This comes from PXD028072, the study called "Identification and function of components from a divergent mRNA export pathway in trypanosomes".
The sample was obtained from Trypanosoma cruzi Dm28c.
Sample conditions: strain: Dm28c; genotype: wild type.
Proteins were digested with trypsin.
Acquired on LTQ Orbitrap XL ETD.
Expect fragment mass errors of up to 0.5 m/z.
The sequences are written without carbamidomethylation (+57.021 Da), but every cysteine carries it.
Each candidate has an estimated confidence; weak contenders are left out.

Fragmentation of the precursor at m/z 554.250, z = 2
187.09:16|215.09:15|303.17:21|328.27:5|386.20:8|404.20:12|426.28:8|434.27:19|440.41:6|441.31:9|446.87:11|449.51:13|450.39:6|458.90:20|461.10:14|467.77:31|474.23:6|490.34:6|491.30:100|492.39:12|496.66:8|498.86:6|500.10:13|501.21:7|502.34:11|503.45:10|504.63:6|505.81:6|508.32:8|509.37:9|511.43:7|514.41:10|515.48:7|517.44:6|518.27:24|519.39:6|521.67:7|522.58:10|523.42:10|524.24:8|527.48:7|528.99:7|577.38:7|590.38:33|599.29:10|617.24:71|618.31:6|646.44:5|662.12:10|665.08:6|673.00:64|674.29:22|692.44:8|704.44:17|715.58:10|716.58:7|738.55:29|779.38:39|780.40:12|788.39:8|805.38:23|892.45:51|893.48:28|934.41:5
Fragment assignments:
434.27: y3
491.30: y4
590.38: y5
704.44: y6
934.41: y8
467.77: y8^2+
404.20: b3
518.27: b4
617.24: b5
674.29: b6
474.23: y4-NH3
386.20: b3-H2O
599.29: b5-H2O
490.34: a4
303.17: b2 or y2
788.39: b7-NH3 or y7-NH3
805.38: b7 or y7
492.39: y4 13C
519.39: b4 13C
618.31: b5 13C
Suggested sequence: [Acetyl]-METNVGMQR
Probability correct: 99%
Modified residues: acetylation on the N-terminus; Molecular formula: C43H74N14O16S2; Theoretical neutral mass: 1106.4849 Da; Matched intensity: 44%; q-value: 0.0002; Protein: Putative cytoskeleton associated protein (C4B63_76g22, A0A2V2UYF6); Position in protein: 1-9; Organism: Trypanosoma cruzi